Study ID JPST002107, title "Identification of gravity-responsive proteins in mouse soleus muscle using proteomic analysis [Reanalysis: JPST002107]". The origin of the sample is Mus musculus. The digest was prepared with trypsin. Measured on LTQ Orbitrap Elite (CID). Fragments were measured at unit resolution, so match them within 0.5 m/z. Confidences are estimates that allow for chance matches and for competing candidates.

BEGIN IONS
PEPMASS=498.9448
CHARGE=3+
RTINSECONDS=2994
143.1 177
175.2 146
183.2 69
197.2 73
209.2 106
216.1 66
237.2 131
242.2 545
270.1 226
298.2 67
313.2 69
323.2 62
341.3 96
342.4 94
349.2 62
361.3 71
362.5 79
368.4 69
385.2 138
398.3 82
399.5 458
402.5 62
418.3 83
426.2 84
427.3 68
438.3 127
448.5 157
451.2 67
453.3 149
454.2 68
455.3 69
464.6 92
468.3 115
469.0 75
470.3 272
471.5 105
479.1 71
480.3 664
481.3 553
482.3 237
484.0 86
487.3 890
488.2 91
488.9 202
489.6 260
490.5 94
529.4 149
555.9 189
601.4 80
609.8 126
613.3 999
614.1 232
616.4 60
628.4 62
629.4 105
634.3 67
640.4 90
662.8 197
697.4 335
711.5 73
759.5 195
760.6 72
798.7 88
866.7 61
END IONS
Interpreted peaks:
487.3,y4
697.4,y6
349.2,y6^2
555.9,y10^2
613.3,y11^2
662.8,y12^2
270.1,b2
385.2,b3
399.5,b7^2
448.5,b8^2
480.3,b4-H2O
601.4,b11-H2O^2
143.1,a1
242.2,a2
470.3,y4-NH3 or a4
488.2,y4 iso1
Peptide call: (+57.02)-LVDIKGDPIPNEK
Match probability: 75%